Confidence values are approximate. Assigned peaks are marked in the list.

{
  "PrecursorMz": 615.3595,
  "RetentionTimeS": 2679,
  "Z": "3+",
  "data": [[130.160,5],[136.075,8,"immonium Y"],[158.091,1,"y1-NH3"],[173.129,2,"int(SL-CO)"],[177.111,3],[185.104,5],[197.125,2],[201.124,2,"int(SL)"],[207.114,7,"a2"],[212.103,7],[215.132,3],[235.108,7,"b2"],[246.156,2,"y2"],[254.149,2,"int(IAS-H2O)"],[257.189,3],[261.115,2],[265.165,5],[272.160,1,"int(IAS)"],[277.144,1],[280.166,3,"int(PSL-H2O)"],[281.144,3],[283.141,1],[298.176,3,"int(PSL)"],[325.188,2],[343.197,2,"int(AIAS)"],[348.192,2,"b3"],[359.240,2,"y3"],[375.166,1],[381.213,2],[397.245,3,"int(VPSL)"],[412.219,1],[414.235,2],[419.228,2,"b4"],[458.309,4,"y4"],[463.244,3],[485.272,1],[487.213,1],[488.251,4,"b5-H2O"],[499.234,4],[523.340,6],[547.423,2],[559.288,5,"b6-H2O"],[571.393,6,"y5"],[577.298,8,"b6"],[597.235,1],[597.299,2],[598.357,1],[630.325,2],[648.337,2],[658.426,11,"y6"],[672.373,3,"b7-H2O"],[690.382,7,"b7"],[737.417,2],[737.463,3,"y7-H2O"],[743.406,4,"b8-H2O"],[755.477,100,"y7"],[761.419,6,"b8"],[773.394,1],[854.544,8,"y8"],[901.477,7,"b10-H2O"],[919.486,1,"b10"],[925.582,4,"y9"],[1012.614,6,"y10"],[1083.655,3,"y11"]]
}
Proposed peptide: YAIASALAASAVPSLVLAR [very strong, 99%]
Mods: none; Molecular formula: C84H142N22O24; Theoretical neutral mass: 1843.0567 Da

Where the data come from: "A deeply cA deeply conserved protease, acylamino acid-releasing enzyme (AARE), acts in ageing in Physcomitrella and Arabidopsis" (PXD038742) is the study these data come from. Sample details: organism: Physcomitrella patens. Enzyme used for proteolysis: trypsin. What were the spectra measured on? Q Exactive.